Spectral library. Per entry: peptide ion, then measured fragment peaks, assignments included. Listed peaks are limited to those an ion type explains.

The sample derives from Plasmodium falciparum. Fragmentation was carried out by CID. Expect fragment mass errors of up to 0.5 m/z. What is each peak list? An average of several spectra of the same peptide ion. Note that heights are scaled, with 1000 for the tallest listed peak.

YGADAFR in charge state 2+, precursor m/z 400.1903
175.00:82 "y1"
193.19:80 "a2"
221.07:515 "b2"
292.13:241 "b3"
322.16:213 "y2"
391.02:494 "precursor-H2O²⁺"
393.36:368 "y3"
394.39:82 "y3 isotope"
407.02:104 "b4"
478.29:88 "b5"
508.24:767 "y4"
509.26:181 "y4 isotope"
579.33:1000 "y5"
580.34:279 "y5 isotope"
625.40:24 "b6"
636.32:644 "y6"
637.26:168 "y6 isotope"
P(correct): 0.99

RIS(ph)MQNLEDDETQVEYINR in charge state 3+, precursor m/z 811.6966
402.33:222 "y3"
565.38:1000 "y4"
694.47:820 "y5"
708.01:311 "b12-H3PO4²⁺"
775.56:209 "y6-H2O"
776.49:320 "y6-NH3"
777.47:157 "y6-NH3 isotope"
779.50:374 "precursor-H3PO4³⁺"
870.69:828 "b14²⁺"
886.28:666 "b15-H3PO4²⁺"
904.65:166 "y7-NH3"
921.64:367 "y7"
923.60:281 "b7"
926.19:387 "b15-H2O²⁺"
935.23:726 "b15²⁺"
1022.58:245 "y8"
1073.32:544 "b17²⁺"
P(correct): 0.98